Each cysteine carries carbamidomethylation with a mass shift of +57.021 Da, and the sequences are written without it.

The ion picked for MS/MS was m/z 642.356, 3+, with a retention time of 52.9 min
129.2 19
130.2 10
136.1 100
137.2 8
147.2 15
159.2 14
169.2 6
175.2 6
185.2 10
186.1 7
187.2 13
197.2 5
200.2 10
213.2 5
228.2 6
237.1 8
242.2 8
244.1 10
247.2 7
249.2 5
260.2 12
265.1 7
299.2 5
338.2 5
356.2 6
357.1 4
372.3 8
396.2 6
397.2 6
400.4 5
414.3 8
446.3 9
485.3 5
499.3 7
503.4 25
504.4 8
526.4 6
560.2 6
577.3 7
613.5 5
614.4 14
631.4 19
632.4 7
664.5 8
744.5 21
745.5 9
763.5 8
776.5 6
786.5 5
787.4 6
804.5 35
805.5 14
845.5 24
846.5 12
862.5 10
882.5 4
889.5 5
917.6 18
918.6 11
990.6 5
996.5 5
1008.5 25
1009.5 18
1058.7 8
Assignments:
- 147.2: y1 +K
- 260.2: y2 +L
- 446.3: y3 +W
- 503.4: y4 +G
- 631.4: y5 +Q
- 744.5: y6 +L
- 845.5: y7 +T
- 1008.5: y8 +Y
- 228.2: b2 +KV
- 356.2: b3 +Q
- 526.4: b5 +GL
- 804.5: b7 +DY
- 917.6: b8 +L
- 129.2: y1-H2O
- 242.2: y2-H2O
- 485.3: y4-H2O
- 614.4: y5-NH3
- 990.6: y8-H2O
- 338.2: b3-H2O
- 396.2: b4-NH3
- 786.5: b7-H2O
- 787.4: b7-NH3
- 200.2: a2
- 136.1: immonium Y
- 159.2: immonium W
- 504.4: y4 13C
- 632.4: y5 13C
- 745.5: y6 13C
- 805.5: b7 13C
- 846.5: y7 13C
- 918.6: b8 13C
- 1009.5: y8 13C
Ranked matches: {"KVQGLDYLYTLQGWLK": "very high"}
Modified residues: none; Monoisotopic mass: 1924.0458 Da; Intensity explained: 69%; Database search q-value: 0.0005; Source protein: RHS repeat-associated core domain-containing protein (BWK62_00010, A0A246GE63); Measured neutral mass: 1924.046 Da; Order not fixed by the main ion series: K1-V2, G4-L5, D6-Y7

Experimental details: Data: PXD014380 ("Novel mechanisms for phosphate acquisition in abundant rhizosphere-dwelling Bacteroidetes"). The sample material stems from Flavobacterium sp. 316. The digesting enzyme was trypsin. MS used: Orbitrap Fusion ETD. The fragment scans are low resolution (about ±0.5 m/z).